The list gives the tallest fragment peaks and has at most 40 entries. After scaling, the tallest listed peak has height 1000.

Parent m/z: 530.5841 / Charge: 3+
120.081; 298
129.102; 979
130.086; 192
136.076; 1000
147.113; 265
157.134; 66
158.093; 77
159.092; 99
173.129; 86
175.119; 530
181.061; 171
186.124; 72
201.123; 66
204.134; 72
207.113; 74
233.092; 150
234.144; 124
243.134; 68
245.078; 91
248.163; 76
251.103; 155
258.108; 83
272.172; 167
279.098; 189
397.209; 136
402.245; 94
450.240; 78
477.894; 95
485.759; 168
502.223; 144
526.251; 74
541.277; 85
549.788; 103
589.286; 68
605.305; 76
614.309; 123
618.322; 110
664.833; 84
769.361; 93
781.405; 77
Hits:
1. NM[Oxidation]TEQALYEYRR | near certain
Modifications: oxidation on M2
Formula: C67H104N20O23S
Calculated monoisotopic mass: 1588.7304 Da
Matched intensity: 35%
Protein: TPR domain protein (TDE_1244, Q73NB1)
Position in protein: 333-344
Protein's organism: Treponema denticola
Peak annotations:
136.076  imm Y
158.093  y_1-NH3
175.119  y_1
450.240  y_6^2
485.759  y_7^2
541.277  y_8-NH3^2
549.788  y_8^2
614.309  y_9^2
664.833  y_10^2
769.361  y_5-NH3

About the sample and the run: Derived from Treponema denticola ATCC 35405. The sample: strain: ATCC 35405. The proteins were cleaved with trypsin. For these measurements the instrument was Q Exactive.